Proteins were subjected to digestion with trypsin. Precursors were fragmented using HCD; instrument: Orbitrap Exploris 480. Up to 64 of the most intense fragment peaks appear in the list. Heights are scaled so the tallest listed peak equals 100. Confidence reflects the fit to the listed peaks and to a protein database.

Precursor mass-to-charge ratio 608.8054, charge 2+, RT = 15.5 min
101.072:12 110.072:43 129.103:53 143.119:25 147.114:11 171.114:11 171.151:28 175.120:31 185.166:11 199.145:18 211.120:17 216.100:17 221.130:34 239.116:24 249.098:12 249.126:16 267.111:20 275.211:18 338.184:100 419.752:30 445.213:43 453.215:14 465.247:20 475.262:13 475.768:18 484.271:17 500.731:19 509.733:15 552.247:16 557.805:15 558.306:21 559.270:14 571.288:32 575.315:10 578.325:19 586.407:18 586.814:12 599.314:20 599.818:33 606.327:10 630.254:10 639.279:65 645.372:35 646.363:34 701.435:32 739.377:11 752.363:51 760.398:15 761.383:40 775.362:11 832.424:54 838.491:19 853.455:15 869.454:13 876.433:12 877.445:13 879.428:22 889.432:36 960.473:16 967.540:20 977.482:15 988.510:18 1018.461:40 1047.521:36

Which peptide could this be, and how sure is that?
{"VVEHLADN(+0.98)YR": 0.99}

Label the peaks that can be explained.
mz,ion
175.120,y1
338.184,y2
453.215,y3
639.279,y5
752.363,y6
889.432,y7
445.213,y7++
1018.461,y8
509.733,y8++
559.270,y9++
199.145,b2
465.247,b4
578.325,b5
879.428,b8
500.731,y8-H2O++
171.151,a2
110.072,immonium H

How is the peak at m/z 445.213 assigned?
mz=445.213; ion=y7++; description=the last 7 residues (HLADNYR), charge 2+

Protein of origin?
Threonine synthase (thrC, A0A4P6I2E1, Solidesulfovibrio carbinolicus), residues 219 to 228.

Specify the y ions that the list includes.
y1, y2, y3, y5, y6, y7, y8 and y9.